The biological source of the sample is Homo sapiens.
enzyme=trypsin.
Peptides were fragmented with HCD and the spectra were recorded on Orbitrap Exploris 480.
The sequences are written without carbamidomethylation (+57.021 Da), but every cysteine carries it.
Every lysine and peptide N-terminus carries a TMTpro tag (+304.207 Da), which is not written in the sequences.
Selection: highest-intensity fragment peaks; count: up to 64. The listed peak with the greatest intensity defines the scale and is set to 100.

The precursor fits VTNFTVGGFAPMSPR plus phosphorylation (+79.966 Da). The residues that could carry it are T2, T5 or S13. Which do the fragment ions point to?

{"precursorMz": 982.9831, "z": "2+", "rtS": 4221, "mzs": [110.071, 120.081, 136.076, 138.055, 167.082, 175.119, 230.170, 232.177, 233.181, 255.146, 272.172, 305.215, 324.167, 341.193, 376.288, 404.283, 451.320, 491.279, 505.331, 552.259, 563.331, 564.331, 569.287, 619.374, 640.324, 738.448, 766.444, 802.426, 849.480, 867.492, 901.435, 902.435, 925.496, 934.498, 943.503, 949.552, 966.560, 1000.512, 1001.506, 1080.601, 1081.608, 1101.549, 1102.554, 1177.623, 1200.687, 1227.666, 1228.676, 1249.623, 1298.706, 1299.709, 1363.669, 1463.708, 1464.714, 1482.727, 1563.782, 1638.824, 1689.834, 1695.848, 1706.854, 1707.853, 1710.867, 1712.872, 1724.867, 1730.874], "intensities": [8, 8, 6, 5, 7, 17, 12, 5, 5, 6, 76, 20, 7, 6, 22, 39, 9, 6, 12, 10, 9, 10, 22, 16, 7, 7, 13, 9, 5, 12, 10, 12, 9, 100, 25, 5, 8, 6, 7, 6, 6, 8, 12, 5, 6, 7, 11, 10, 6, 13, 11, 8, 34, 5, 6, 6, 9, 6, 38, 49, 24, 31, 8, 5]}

S13 bears the modification, and the peptide is VTNFTVGGFAPMS[Phospho]PR. The fragment evidence, b(5) at 867.492, b(6) at 966.560 and b(9) at 1227.666, agrees with S13 but not with T5. When tested against b(3) at 619.374, b(4) at 766.444 and b(5) at 867.492, the placement at S13 holds and the placement at T2 does not.

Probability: 0.99
Peaks accounted for:
120.081	immonium F
175.119	y(1)
255.146	y(2)-NH3
272.172	y(2)
305.215	tag ion
341.193	y(3)-H3PO4
376.288	a(1)
404.283	b(1)
505.331	b(2)
569.287	y(5)-H3PO4
619.374	b(3)
640.324	y(6)-H3PO4
738.448	a(4)
766.444	b(4)
849.480	b(5)-H2O
867.492	b(5)
901.435	y(9)-H3PO4
902.435	y(9)-H3PO4 M+1
966.560	b(6)
1000.512	y(10)-H3PO4
1080.601	b(8)
1081.608	b(8) M+1
1101.549	y(11)-H3PO4
1227.666	b(9)
1298.706	b(10)
1463.708	y(14)-H3PO4